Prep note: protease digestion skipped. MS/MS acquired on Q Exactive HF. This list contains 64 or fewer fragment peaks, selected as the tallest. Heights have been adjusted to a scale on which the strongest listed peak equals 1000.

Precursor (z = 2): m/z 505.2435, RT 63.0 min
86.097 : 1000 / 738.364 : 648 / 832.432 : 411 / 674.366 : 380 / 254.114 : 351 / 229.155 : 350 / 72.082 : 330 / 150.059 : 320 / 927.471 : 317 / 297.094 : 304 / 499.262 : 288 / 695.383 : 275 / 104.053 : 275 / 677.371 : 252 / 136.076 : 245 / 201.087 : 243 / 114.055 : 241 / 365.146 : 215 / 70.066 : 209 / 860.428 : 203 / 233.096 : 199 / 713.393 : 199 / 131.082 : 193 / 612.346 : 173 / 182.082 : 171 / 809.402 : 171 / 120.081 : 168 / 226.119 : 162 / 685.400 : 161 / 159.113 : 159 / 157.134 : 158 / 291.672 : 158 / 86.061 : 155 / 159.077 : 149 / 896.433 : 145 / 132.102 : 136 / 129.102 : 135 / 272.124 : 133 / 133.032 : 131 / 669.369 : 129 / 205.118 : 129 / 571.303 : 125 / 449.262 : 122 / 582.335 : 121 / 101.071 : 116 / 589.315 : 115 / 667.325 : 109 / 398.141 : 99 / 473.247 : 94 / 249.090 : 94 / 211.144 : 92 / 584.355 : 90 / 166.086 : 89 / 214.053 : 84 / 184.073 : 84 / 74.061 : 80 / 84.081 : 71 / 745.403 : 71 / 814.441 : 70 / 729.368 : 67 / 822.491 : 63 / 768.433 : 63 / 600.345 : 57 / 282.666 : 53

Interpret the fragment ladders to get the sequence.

The precursor ion at m/z 505.2435 carries charge 2+, so its neutral mass is 1008.472 Da.

y series, read from the C-terminus, beginning at water plus a proton (19.018):
y1 150.059: +131.041 = M
y2 297.094: +147.035 = M(+15.99)
y3 398.141: +101.047 = T
y5 667.325: +269.184 = tentatively L/I + R, order unknown
y6 738.364: +71.039 = A
y7 809.402: +71.038 = A
y8 896.433: +87.031 = S
From the final y ion to the full peptide (MH+): 113.05 = A with the terminal +42.01

b ladder from the N-terminus, baseline proton = 1.007:
b1 114.055: +113.048 = A with the terminal +42.01
b2 201.087: +87.032 = S
b3 272.124: +71.037 = A
b5 499.262: +227.138 = tentatively A + R, or L/I + N, or Q + V, order unknown
b6 612.346: +113.084 = L/I
b7 713.393: +101.047 = T
b8 860.428: +147.035 = M(+15.99)
MH+ - H2O - last b ion: 131.04 = M

Given the precursor mass, the b ion at 499.262 and the y ion at 667.325 break bonds that are 156.10 apart: R

Match = [+42.0106]-ASAARLTM[+15.9949]M, mass (calc.) = 1008.473 Da. The mass differences alone cannot distinguish L from I.

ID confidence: secure
Labelled peaks: 86.097 [imm L/I] | 738.364 [y6] | 832.432 [a8] | 674.366 [y6-CH4SO] | 254.114 [b3-H2O] | 150.059 [y1] | 297.094 [y2] | 499.262 [b5] | 695.383 [b7-H2O] | 104.053 [imm M] | 201.087 [b2] | 114.055 [b1] | 860.428 [b8] | 233.096 [y2-CH4SO] | 713.393 [b7] | 131.082 [int. SA-CO] | 612.346 [b6] | 809.402 [y7] | 685.400 [a7] | 86.061 [a1] | 159.077 [int. SA] | 896.433 [y8] | 272.124 [b3] | 667.325 [y5] | 398.141 [y3] | 473.247 [precursor-CH4SO 2+] | 249.090 [int. TM[+15.9949]] | 584.355 [a6] | 74.061 [imm T] | 745.403 [y7-CH4SO]